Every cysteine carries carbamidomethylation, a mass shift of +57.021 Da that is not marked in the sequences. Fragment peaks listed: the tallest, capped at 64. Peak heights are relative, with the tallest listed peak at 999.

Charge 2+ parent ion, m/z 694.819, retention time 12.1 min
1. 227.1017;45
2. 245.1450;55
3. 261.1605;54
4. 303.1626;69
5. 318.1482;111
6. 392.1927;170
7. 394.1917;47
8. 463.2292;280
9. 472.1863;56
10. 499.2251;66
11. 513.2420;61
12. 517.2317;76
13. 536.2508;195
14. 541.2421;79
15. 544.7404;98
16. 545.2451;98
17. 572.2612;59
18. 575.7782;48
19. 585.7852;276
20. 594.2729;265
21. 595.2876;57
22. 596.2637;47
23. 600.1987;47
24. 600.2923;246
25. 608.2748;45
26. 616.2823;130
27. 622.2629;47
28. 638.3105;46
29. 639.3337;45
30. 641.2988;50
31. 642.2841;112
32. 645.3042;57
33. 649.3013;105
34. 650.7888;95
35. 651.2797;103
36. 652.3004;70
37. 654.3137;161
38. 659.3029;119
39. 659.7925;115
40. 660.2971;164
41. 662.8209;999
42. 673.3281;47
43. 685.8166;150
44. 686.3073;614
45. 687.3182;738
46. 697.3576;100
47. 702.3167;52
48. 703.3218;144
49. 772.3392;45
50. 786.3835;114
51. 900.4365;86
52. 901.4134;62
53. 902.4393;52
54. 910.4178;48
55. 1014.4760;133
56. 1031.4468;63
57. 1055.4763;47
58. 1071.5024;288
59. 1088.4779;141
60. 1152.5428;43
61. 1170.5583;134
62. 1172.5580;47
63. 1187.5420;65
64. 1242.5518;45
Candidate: AM(+15.99)VGNNVSHAMNK
Estimated probability: 99%
Modifications: oxidation on M2
Elemental formula: C55H93N19O19S2
Share of listed intensity explained: 61%
Neutral mass: 1387.623 Da
Residues the ladder does not order: none
Peak labels:
1. 227.1017;45 "?"
2. 245.1450;55 "?"
3. 261.1605;54 "y2"
4. 303.1626;69 "?"
5. 318.1482;111 "b3"
6. 392.1927;170 "y3"
7. 394.1917;47 "?"
8. 463.2292;280 "y4"
9. 472.1863;56 "b5-NH3"
10. 499.2251;66 "b10++"
11. 513.2420;61 "?"
12. 517.2317;76 "?"
13. 536.2508;195 "y10++"
14. 541.2421;79 "?"
15. 544.7404;98 "?"
16. 545.2451;98 "?"
17. 572.2612;59 "?"
18. 575.7782;48 "?"
19. 585.7852;276 "y11++"
20. 594.2729;265 "?"
21. 595.2876;57 "?"
22. 596.2637;47 "?"
23. 600.1987;47 "?"
24. 600.2923;246 "y5"
25. 608.2748;45 "?"
26. 616.2823;130 "?"
27. 622.2629;47 "?"
28. 638.3105;46 "?"
29. 639.3337;45 "?"
30. 641.2988;50 "?"
31. 642.2841;112 "?"
32. 645.3042;57 "?"
33. 649.3013;105 "?"
34. 650.7888;95 "y12-NH3++"
35. 651.2797;103 "?"
36. 652.3004;70 "?"
37. 654.3137;161 "?"
38. 659.3029;119 "y12++"
39. 659.7925;115 "?"
40. 660.2971;164 "?"
41. 662.8209;999 "p-CH4SO++"
42. 673.3281;47 "?"
43. 685.8166;150 "p-H2O++"
44. 686.3073;614 "p-NH3++"
45. 687.3182;738 "y6"
46. 697.3576;100 "?"
47. 702.3167;52 "b7"
48. 703.3218;144 "?"
49. 772.3392;45 "b8-NH3"
50. 786.3835;114 "y7"
51. 900.4365;86 "y8"
52. 901.4134;62 "?"
53. 902.4393;52 "?"
54. 910.4178;48 "?"
55. 1014.4760;133 "y9"
56. 1031.4468;63 "?"
57. 1055.4763;47 "?"
58. 1071.5024;288 "y10"
59. 1088.4779;141 "?"
60. 1152.5428;43 "y11-H2O"
61. 1170.5583;134 "y11"
62. 1172.5580;47 "?"
63. 1187.5420;65 "?"
64. 1242.5518;45 "b12"

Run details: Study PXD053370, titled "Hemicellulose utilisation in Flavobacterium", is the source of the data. Species sampled: Flavobacterium sp. F52. Digest: trypsin. Which instrument? Orbitrap Fusion.